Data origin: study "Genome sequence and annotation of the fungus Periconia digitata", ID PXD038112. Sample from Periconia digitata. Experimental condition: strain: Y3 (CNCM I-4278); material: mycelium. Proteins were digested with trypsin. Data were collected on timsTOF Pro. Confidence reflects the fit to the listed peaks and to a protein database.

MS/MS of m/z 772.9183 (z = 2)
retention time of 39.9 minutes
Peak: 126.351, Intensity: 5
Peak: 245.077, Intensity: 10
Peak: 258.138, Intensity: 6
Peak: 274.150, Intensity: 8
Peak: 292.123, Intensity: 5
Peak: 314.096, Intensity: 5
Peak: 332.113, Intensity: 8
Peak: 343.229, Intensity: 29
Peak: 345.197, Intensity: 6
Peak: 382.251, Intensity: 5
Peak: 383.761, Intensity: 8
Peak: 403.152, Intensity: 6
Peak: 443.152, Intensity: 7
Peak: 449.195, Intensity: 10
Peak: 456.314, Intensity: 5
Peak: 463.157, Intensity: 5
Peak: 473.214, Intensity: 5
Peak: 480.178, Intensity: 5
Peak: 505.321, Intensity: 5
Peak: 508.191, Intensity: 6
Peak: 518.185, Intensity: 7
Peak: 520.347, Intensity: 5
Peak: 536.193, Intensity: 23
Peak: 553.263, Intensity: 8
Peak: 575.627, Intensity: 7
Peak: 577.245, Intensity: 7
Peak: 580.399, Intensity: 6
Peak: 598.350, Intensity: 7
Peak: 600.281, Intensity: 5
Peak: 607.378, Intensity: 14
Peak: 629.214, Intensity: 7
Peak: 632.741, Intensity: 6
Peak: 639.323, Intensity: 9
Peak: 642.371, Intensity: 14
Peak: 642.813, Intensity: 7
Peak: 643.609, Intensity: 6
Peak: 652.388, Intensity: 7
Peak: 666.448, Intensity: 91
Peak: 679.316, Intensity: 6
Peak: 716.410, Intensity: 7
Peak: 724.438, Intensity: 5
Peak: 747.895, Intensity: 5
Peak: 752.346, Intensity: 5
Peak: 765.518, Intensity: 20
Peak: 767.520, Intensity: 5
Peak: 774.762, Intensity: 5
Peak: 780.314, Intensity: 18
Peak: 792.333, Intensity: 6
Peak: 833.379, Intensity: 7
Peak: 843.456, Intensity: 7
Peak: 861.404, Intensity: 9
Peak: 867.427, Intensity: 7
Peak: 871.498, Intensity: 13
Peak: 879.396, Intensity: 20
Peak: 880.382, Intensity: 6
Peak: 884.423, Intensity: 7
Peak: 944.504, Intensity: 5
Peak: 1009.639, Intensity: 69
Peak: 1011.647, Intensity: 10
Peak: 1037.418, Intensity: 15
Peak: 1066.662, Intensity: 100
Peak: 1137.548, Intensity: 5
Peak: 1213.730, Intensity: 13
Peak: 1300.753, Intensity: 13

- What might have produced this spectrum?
  DESFGPFVPILPVK
Assignment confidence: almost certain

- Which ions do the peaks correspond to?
  y10: 1066.662
y6: 666.448
y9: 1009.639
y3: 343.229
b5: 536.193
b8: 879.396
y7: 765.518
b7: 780.314
y12-NH3^2: 642.371
y11^2: 607.378
y12: 1300.753
y11: 1213.730
b2: 245.077
b3: 332.113
b5-H2O: 518.185
b3-H2O: 314.096
internal PILPV: 520.347
y4: 456.314
y9^2: 505.321